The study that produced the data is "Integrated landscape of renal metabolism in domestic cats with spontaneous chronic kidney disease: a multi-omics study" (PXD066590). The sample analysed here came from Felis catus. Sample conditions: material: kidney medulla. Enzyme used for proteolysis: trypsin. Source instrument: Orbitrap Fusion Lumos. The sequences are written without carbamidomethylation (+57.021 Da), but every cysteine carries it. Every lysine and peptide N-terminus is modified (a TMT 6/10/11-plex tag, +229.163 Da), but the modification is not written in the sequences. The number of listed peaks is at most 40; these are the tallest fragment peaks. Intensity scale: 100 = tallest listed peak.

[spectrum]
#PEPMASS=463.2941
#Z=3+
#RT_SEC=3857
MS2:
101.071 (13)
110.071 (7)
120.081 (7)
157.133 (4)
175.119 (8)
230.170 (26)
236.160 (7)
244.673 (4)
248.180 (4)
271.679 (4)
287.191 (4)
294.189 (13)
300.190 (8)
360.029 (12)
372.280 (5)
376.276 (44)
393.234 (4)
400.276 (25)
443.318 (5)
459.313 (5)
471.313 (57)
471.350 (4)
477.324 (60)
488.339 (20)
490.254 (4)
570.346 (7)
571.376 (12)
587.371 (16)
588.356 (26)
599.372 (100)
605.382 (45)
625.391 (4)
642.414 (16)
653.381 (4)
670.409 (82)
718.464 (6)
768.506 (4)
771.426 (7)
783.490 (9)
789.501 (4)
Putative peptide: GLAQALQTK, confident
Modifications: only the fixed ones | Chemical formula: C56[13C]8H112N14[15N]2O17 | Error: +0.3 ppm | Intensity explained: 83% | Backbone bonds with an ion: 8 of 8 | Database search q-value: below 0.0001 | Protein: Fatty acid synthase (FASN, A0ABI7YDG3) | Position in protein: 1298-1306 | Organism: Felis catus | Measured neutral mass: 1386.860 Da | Order not shown by the fragments: none
Annotation:
101.07  imm. Q
230.17  tag ion
287.19  b1
294.19  y3-H2O++
372.28  a2
376.28  y1
400.28  b2
443.32  a3
459.31  y2-H2O
471.31  b3
477.32  y2
571.38  a4
587.37  y3-H2O
588.36  y3-NH3
599.37  b4
605.38  y3
642.41  a5
653.38  b5-NH3
670.41  b5
718.46  y4
783.49  b6
789.50  y5